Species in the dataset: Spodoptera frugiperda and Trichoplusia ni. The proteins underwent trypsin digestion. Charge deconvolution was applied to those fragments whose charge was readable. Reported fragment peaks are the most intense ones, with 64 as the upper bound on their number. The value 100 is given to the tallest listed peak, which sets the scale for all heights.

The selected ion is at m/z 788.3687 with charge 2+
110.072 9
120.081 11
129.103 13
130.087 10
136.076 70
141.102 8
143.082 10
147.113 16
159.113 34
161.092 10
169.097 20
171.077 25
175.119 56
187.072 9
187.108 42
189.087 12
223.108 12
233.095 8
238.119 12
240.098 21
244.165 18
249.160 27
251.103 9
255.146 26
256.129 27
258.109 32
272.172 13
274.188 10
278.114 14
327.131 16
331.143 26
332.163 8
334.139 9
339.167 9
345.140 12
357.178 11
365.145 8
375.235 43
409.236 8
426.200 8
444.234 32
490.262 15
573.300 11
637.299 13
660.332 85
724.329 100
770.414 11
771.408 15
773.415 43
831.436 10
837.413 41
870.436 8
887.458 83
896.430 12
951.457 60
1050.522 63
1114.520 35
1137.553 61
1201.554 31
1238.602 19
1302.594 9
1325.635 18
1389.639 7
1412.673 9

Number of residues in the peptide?
Peptide length = 14 residues.

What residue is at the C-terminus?
Arginine, symbol R.

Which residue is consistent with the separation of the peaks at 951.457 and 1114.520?
It works out to 163.063, which fits tyrosine (Y) (residue mass 163.063).

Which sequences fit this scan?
{"VSSTSYNISM(+15.99)DTVR": "99%"}

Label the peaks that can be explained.
175.119	y1
274.188	y2
375.235	y3
490.262	y4
637.299	y5
724.329	y6
837.413	y7
951.457	y8
1114.520	y9
1201.554	y10
1302.594	y11
1389.639	y12
187.108	b2
573.300	y5-CH4SO
660.332	y6-CH4SO
773.415	y7-CH4SO
887.458	y8-CH4SO
1050.522	y9-CH4SO
1137.553	y10-CH4SO
1238.602	y11-CH4SO
1325.635	y12-CH4SO
1412.673	y13-CH4SO
169.097	b2-H2O
256.129	b3-H2O
357.178	b4-H2O
159.113	a2
161.092	int ST-CO
171.077	int ST-H2O
189.087	int ST
223.108	int SY-CO
233.095	int SY-H2O
251.103	int SY
278.114	int YN
365.145	int SYN
136.076	immonium Y

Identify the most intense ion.
The peak at m/z 724.329 comes from y6, that is, the last 6 residues (SMDTVR), charge 1+.

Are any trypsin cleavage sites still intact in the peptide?
Missed cleavages: none.